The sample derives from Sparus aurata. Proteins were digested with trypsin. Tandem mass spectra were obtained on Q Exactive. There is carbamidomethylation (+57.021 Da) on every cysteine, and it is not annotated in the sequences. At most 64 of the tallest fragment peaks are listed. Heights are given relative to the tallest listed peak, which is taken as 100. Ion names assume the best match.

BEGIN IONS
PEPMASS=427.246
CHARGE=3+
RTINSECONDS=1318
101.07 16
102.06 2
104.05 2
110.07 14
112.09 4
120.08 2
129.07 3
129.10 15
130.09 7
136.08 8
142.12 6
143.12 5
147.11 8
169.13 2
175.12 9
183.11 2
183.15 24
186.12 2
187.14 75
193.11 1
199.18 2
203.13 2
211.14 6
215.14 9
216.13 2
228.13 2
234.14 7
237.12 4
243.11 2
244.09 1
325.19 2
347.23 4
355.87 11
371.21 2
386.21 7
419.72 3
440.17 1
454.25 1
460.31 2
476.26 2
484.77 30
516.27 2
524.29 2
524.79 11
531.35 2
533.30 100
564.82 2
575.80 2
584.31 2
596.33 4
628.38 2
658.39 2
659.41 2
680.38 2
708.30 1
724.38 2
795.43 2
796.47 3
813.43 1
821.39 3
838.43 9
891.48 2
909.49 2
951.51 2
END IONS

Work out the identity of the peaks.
{"y1": 175.12, "y3": 386.21, "y6++": 371.21, "y8++": 484.77, "y9++": 533.30, "y9+++": 355.87, "b2": 215.14, "y5-NH3": 596.33, "y6-NH3": 724.38, "y7-NH3": 838.43, "y7-NH3++": 419.72, "y8-NH3": 951.51, "y8-NH3++": 476.26, "y9-NH3++": 524.79, "a2": 187.14, "int IP-CO": 183.15, "int IP": 211.14, "int NQ": 243.11, "int PIN": 325.19, "int PINQAR": 680.38, "immonium Q": 101.07, "immonium R-NH3": 112.09}

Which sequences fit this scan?
1. TIPINQARPNR - 99%
Apparently also in the isolation window: LNEQHQAILSK, 3+, precursor 427.57. Ions: y1 147.11, b2 228.13, y2 234.14, y3 347.23, y4 460.31, y5 531.35, y6 659.41, y7 796.47, b7 821.39